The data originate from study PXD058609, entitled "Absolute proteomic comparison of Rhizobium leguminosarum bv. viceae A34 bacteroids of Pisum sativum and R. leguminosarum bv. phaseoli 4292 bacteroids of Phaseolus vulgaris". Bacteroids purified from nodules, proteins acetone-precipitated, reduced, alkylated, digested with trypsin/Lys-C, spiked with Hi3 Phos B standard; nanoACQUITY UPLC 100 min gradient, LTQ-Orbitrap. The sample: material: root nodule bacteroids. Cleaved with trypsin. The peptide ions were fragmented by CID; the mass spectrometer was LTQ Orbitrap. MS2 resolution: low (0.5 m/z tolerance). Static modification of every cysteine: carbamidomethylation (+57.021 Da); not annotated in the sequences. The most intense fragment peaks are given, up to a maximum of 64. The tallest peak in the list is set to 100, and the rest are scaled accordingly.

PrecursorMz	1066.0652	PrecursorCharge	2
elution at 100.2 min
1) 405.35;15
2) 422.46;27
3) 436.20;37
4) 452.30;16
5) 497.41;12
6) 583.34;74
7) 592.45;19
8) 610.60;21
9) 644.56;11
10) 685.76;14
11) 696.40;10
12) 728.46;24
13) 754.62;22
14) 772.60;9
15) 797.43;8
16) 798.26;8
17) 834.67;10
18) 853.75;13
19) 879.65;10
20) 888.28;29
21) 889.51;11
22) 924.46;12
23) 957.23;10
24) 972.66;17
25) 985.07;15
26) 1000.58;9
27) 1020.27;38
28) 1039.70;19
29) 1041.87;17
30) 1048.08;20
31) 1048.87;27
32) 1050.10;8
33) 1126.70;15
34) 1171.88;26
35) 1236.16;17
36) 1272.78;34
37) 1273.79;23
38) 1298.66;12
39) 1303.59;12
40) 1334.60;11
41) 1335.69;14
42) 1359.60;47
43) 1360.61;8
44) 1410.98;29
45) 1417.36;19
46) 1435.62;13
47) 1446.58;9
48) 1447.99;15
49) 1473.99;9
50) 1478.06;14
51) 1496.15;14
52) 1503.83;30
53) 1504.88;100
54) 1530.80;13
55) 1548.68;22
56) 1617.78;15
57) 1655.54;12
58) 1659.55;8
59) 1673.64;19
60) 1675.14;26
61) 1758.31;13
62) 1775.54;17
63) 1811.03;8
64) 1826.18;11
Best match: SLGVTGLGSSTNFLTLFMASK, 99%
Mods: none | Elemental formula: C95H155N23O30S | Theoretical neutral mass: 2130.1031 Da | Precursor mass error: +6.0 ppm | Cleavages seen: 11 of 20 | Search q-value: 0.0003 | Precursor neutral mass: 2130.116 Da | Residues whose order the peaks leave open: S1-V4, G6-L7, N12-L14, M18-K21
Fragment matches: 436.20 -> y4, 497.41 -> b6-H2O, 583.34 -> y5, 696.40 -> y6, 772.60 -> b9, 797.43 -> y7, 888.28 -> y17^2+, 1171.88 -> y10, 1272.78 -> y11, 1273.79 -> y11 iso1, 1334.60 -> b14, 1359.60 -> y12, 1360.61 -> y12 iso1, 1435.62 -> b15, 1446.58 -> y13, 1503.83 -> y14, 1530.80 -> b16-H2O, 1548.68 -> b16, 1673.64 -> y16